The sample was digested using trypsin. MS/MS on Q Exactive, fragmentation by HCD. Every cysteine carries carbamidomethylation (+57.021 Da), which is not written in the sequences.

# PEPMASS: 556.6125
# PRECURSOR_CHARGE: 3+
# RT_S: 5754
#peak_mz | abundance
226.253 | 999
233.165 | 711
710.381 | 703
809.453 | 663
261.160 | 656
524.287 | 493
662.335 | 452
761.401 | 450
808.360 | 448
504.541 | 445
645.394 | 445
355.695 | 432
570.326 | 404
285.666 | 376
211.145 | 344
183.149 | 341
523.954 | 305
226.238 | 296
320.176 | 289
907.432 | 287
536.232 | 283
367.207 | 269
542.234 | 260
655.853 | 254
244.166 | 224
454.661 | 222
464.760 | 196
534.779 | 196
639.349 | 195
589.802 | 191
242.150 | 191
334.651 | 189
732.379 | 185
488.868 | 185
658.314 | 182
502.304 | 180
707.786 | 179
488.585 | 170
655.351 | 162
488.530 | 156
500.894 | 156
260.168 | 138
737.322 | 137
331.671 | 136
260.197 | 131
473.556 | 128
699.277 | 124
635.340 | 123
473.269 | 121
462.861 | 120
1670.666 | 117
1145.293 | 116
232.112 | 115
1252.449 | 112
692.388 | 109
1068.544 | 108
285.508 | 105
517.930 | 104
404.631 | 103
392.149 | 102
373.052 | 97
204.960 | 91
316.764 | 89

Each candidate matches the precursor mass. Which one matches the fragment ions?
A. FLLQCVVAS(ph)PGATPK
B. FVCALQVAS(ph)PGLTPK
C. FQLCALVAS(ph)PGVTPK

Which one? A, FLLQCVVAS(ph)PGATPK.

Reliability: very strong, 99%
Labelled peaks:
- a2, 233.165
- internal LQ, 242.150
- y2, 244.166
- b2, 261.160
- y6++, 285.666
- y7-H3PO4++, 320.176
- y8-H3PO4++, 355.695
- y5, 473.269
- b4, 502.304
- parent-H3PO4+++, 523.954
- parent-H3PO4+++ M+1, 524.287
- y11-H3PO4++, 534.779
- y6, 570.326
- y7-H3PO4, 639.349
- y13-H3PO4++, 655.351
- y13-H3PO4++ M+1, 655.853
- b5, 662.335
- y8-H3PO4, 710.381
- y7, 737.322
- b6, 761.401
- y8, 808.360
- y9-H3PO4, 809.453
- y9, 907.432
- y11-H3PO4, 1068.544